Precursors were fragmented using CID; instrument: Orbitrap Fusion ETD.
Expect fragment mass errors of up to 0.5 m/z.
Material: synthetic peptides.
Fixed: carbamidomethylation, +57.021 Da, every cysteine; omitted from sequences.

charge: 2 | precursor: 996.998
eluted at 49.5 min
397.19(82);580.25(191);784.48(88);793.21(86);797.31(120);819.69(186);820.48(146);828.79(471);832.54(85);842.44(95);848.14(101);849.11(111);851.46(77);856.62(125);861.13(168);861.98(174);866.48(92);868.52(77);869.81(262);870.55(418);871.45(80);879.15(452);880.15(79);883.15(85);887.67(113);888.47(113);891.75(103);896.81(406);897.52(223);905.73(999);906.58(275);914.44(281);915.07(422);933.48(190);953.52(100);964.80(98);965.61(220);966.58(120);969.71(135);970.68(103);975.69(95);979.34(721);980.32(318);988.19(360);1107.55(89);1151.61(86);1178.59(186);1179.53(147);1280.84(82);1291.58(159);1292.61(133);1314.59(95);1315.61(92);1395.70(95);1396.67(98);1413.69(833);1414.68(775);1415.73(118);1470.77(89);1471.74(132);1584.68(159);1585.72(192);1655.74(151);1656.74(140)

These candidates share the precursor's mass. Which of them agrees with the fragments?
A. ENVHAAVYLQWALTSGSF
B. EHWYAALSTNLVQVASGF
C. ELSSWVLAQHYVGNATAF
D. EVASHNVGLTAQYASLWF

C.

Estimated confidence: 0.99
Marked peaks: 580.25 y6 | 842.44 y8 +YV | 979.34 y9 +H | 1107.55 y10 +Q | 1178.59 y11 +A | 1291.58 y12 +L | 832.54 y15++ +SWV | 1151.61 b10 | 1314.59 b11 +Y | 1413.69 b12 +V | 1470.77 b13 +G | 1584.68 b14 +N | 1655.74 b15 +A | 879.15 b16++ +T | 914.44 b17++ +A | 797.31 b7-H2O | 868.52 b8-H2O | 1395.70 b12-H2O | 1396.67 b12-NH3 | 988.19 precursor-H2O++ | 980.32 y9 M+1 | 1179.53 y11 M+1 | 1292.61 y12 M+1 | 1315.61 b11 M+1 | 1414.68 b12 M+1 | 1585.72 b14 M+1 | 1656.74 b15 M+1